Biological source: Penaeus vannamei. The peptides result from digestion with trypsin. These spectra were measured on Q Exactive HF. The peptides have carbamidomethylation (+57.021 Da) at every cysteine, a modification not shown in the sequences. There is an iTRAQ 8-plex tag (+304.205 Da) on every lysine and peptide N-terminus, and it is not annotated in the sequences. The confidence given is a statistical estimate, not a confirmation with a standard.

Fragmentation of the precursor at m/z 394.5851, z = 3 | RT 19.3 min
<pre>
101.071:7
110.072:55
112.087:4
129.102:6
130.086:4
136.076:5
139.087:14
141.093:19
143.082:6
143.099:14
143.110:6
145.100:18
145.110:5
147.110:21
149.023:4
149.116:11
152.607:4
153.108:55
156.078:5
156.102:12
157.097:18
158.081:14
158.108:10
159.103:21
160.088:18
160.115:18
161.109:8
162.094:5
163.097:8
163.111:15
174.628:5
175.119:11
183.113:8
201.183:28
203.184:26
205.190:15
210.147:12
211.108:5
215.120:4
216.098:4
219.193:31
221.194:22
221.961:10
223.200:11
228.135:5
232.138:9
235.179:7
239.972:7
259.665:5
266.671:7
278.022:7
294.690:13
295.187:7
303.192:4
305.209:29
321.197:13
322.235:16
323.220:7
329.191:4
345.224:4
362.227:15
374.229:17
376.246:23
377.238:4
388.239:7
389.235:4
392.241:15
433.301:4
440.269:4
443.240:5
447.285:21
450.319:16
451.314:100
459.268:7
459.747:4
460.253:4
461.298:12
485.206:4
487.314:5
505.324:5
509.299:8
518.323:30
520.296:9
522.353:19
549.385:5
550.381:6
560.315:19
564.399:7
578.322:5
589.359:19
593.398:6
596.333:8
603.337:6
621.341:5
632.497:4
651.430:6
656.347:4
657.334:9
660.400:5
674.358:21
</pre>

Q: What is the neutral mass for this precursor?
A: 1180.733 Da [(m/z − 1.00728) × 3].

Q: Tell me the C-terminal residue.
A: That is lysine (K).

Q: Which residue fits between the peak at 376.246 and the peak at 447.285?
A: The residue mass of alanine (A) is 71.037, which matches the gap of 71.039.

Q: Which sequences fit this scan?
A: AAAAAAK (confidence 99%)

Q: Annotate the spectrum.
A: {"376.246": "b1", "447.285": "b2", "451.314": "y1", "505.324": "y2-NH3", "518.323": "b3", "522.353": "y2", "589.359": "b4", "593.398": "y3", "660.400": "b5"}

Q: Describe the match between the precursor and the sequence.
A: The m/z calculates to 394.5869, so the error is -4.6 ppm.

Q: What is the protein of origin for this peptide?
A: Nucleolar and coiled-body phosphoprotein 1 (C7M84_018685, A0A423SGR0), residues 217 to 223.